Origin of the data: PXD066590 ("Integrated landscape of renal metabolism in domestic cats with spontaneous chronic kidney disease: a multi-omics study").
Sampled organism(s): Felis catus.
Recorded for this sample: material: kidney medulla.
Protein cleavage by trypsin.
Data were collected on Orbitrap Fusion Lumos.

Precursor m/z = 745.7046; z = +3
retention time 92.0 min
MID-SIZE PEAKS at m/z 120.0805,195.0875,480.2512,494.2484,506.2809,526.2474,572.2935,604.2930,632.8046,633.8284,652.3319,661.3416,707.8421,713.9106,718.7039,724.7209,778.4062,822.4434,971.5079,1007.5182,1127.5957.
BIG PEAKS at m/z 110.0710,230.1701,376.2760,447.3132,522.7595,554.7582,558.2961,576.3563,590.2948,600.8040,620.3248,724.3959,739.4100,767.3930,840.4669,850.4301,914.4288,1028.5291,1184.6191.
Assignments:
  376.2760 y1 +K[TMT6plex]
  447.3132 y2 +A
  576.3563 y3 +E
  840.4669 y5 +TY
  971.5079 y6 +M
  1028.5291 y7 +G
  1127.5957 y8 +V
  1184.6191 y9 +G
  661.3416 y10^2 +H
  506.2809 b2 +[TMT6plex]-EF
  620.3248 b3 +N
  767.3930 b4 +F
  914.4288 b5 +M[Oxidation]
  526.2474 b6^2 +H
  554.7582 b7^2 +G
  604.2930 b8^2 +V
  632.8046 b9^2 +G
  652.3319 y10-H2O^2
  850.4301 b5-CH4SO
  195.0875 int. HG
  110.0710 imm H
  120.0805 imm F
  230.1701 cleaved tag
Sequence: [TMT6plex]-EFNFM[Oxidation]HGVGMTYEAK[TMT6plex]
Confidence: very high, 99%
Modifications: a TMT 6/10/11-plex tag on the N-terminus, oxidation on M5 and a TMT 6/10/11-plex tag on K15; Calculated mass: 2234.0906 Da; Mass error: +0.6 ppm; Cleavages seen: 12 of 14; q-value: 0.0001; Source protein: Trans-1,2-dihydrobenzene-1,2-diol dehydrogenase (BAX, A0ABI7Y9R1); Species: Felis catus; Observed mass: 2234.092 Da; Order taken from the database: E1-F2, T11-Y12